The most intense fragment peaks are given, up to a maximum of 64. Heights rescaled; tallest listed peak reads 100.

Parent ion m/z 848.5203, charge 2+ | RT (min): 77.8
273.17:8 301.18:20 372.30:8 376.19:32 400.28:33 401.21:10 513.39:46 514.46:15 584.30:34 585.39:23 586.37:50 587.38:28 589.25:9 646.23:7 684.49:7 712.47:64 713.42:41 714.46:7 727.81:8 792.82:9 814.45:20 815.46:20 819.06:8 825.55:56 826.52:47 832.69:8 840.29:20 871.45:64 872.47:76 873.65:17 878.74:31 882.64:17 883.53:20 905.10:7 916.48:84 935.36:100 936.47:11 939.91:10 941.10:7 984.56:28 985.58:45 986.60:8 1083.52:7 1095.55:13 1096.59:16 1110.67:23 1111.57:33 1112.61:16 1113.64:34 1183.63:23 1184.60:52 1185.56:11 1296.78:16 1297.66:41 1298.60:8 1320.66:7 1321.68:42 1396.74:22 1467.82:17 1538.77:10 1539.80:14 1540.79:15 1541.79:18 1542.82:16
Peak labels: 376.19 y1 +K[TMT6plex], 586.37 y3 +PI, 814.45 y4 +C[Nethylmaleimide], 871.45 y5 +G, 984.56 y6 +L, 1112.61 y7 +Q, 1183.63 y8 +A, 1296.78 y9 +L, 301.18 b1 +[TMT6plex]-A, 400.28 b2 +V, 513.39 b3 +L, 584.30 b4 +A, 712.47 b5 +Q, 825.55 b6 +L, 882.64 b7 +G, 1110.67 b8 +C[Nethylmaleimide], 1320.66 b10 +PI, 1095.55 y7-NH3, 273.17 a1, 372.30 a2, 684.49 a5, 401.21 b2 iso1, 514.46 b3 iso1
Candidate peptides:
1. [TMT6plex]-AVLAQLGC[Nethylmaleimide]PIK[TMT6plex]	very strong, 99%
Chemical formula: C72[13C]8H136N16[15N]2O19S
Precursor mass error: +6.0 ppm
Intensity explained: 38%
Cleavages seen: 9 of 10
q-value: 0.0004
Taxon: Mus musculus
Neutral mass: 1695.026 Da
Residues the ladder does not order: P9-I10

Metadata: In terms of species, the sample is from Mus musculus. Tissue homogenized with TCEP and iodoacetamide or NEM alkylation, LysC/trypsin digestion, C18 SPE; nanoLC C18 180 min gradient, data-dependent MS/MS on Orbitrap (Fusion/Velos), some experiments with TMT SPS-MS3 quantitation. Digestion: trypsin. Acquired on LTQ Orbitrap Velos with CID. Low-resolution MS/MS; allow 0.5 m/z on fragment masses.